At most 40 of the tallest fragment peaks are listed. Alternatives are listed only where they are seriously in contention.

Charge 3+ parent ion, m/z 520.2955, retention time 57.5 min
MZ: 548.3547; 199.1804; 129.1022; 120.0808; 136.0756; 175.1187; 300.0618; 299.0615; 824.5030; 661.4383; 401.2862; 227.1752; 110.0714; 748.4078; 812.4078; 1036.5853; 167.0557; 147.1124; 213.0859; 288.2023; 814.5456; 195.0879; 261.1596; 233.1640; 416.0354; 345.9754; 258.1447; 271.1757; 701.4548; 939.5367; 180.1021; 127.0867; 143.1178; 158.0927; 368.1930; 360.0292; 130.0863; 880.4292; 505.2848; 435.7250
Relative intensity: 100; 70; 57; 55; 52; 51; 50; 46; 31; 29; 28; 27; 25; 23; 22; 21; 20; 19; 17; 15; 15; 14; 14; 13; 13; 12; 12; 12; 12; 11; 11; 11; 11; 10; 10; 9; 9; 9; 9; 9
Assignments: y1 (175.1187), y2 (288.2023), y3 (401.2862), y4 (548.3547), y5 (661.4383), y6 (824.5030), y7 (939.5367), y8 (1036.5853), b7(2+) (368.1930), y1-17 (158.0927), y2-17 (271.1757), b5-18 (505.2848), b8-18 (880.4292), internal GH (195.0879), internal LL-28 (199.1804), internal PD (213.0859), internal LL (227.1752), internal IF-28 (233.1640), internal IF (261.1596), imm(H) (110.0714), imm(F) (120.0808), imm(Y) (136.0756)
Possible identities:
#1 KVGHTPDYIFLLR (0.99)
Mods: none
Calculated mass: 1557.8667 Da
Share of listed intensity explained: 63%
Source protein: Clathrin heavy chain linker core motif domain-containing protein (DPMN_010658, A0A9D4N2N6)
Protein positions: 516-528
Taxon: Dreissena polymorpha
Order taken from the database: K1-T5

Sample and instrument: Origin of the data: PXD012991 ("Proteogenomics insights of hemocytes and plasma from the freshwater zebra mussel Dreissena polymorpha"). The sample comes from Dreissena polymorpha. Peptides were generated by digestion with trypsin. Run on Q Exactive.